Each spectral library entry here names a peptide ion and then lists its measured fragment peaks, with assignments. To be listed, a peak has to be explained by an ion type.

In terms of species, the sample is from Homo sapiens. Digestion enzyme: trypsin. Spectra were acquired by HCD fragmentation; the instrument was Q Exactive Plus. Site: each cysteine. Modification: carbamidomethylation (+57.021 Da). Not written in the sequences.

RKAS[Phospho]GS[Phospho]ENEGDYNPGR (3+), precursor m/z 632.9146
102.055 17 immonium E
112.087 5 immonium R-NH3
136.076 33 immonium Y
175.119 17 y1
226.083 4 int. EN-H2O
232.142 6 y2
244.094 6 int. EN
285.204 4 b2
312.167 16 y3-NH3
329.193 81 y3
389.666 5 b7-H3PO4^2+
425.264 4 b4-H3PO4
426.207 7 y4-NH3
443.237 39 y4
446.688 21 b8-H3PO4^2+
454.203 6 y8^2+
482.284 11 b5-H3PO4
511.209 12 b9-H3PO4^2+
606.300 65 y5
721.328 26 y6
778.348 100 y7
907.387 24 y8
Match confidence: near certain

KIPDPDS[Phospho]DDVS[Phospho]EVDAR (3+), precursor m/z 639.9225
102.055 13 immonium E
175.119 22 y1
242.186 23 b2
246.156 100 y2
329.660 14 y6-H3PO4^2+
361.182 30 y3
379.195 9 y7-H3PO4^2+
454.267 18 b4
460.253 21 y4
589.290 13 y5
658.316 38 y6-H3PO4
683.764 11 y12-H3PO4^2+
724.236 10 y12-NH3^2+
756.288 13 y6
757.393 13 y7-H3PO4
872.408 12 y8-H3PO4
965.416 13 b9-H3PO4
Match confidence: near certain

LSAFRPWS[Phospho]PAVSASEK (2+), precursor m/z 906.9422
102.055 27 immonium E
120.081 15 immonium F
129.102 78 y1-H2O
130.086 14 y1-NH3
147.113 37 y1
201.123 11 b2
258.144 15 y2-H2O
276.155 12 y2
355.198 10 int. PAVS
363.188 23 y3
434.227 11 y4
521.257 32 y5
575.330 19 b5
788.414 23 y8
857.948 100 precursor-H3PO4^2+
927.481 26 b8-H3PO4
Match confidence: near certain

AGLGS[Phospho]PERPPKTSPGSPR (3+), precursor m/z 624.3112
102.055 5 immonium E
129.066 4 b2
155.082 4 int. PG
167.081 6 int. SP-H2O
175.119 13 y1
185.092 20 int. SP
226.155 6 int. PK
257.141 11 y5^2+
272.172 12 y2
368.195 6 b5-H3PO4
416.229 5 y4
512.278 24 y10^2+
590.328 5 y11^2+
591.652 26 precursor-H3PO4^3+
600.308 11 y6
630.836 5 b13-H3PO4^2+
654.851 5 y12^2+
694.375 5 y13-H2O^2+
701.356 11 y7
703.377 33 y13^2+
737.883 12 y14-H3PO4^2+
750.381 4 b8-H3PO4
766.403 100 y15-H3PO4^2+
815.384 6 y15^2+
822.939 6 y16-H3PO4^2+
851.452 4 y17-H3PO4^2+
1023.549 10 y10
Match confidence: near certain